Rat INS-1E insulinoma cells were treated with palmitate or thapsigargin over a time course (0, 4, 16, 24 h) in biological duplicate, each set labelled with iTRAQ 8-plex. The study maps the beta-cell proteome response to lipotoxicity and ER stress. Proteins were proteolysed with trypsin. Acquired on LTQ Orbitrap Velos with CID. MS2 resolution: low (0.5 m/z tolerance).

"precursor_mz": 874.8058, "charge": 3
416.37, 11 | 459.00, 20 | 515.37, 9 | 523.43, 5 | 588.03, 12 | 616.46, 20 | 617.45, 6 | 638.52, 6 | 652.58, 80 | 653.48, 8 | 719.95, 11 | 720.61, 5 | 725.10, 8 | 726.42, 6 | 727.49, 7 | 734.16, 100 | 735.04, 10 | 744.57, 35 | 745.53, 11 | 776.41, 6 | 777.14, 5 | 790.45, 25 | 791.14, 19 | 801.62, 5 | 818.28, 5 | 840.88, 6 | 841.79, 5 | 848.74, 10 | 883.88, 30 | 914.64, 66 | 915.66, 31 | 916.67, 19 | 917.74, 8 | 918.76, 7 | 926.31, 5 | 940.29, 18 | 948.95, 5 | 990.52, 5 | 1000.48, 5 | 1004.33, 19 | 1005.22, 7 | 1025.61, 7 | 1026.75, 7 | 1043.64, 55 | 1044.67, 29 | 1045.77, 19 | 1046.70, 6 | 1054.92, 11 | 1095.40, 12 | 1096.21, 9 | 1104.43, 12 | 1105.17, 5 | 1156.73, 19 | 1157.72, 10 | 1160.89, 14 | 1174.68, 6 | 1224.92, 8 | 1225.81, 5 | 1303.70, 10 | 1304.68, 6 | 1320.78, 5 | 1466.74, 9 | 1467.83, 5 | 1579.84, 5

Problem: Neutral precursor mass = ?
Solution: 2621.396 Da, found by subtracting 1.00728 from the m/z and multiplying the difference by 3.

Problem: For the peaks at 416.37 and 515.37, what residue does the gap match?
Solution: Peak-to-peak difference 99.00; matches valine (V), residue mass 99.07.

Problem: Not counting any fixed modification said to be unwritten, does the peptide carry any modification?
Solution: Yes. Reportable: an iTRAQ 8-plex tag on the N-terminus.

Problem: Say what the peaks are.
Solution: y3 (416.37); y4 (515.37); y5 (616.46); y6 (744.57); y8 (914.64); y9 (1043.64); b4 (801.62); b5^2 (459.00); b6^2 (523.43); b7 (1174.68); b7^2 (588.03); b8 (1303.70); b8^2 (652.58); b9 (1466.74); b9^2 (734.16); b10 (1579.84); b10^2 (790.45); b12^2 (883.88); b13^2 (940.29); b14^2 (1004.33); b15^2 (1054.92); b16^2 (1104.43); b17^2 (1160.89); b18^2 (1224.92); y6-18 (726.42); y6-17 (727.49); b16-18^2 or y18^2 (1095.40); y10 or b7-18 (1156.73); y5 iso1 (617.45); y6 iso1 (745.53); y8 iso1 (915.66); y9 iso1 (1044.67); b8 iso1 (1304.68); b9 iso1 (1467.83)

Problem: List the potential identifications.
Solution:
1. [iTRAQ8plex]-QRVLDEEEYIEGLQTVIQR (prob. 99%)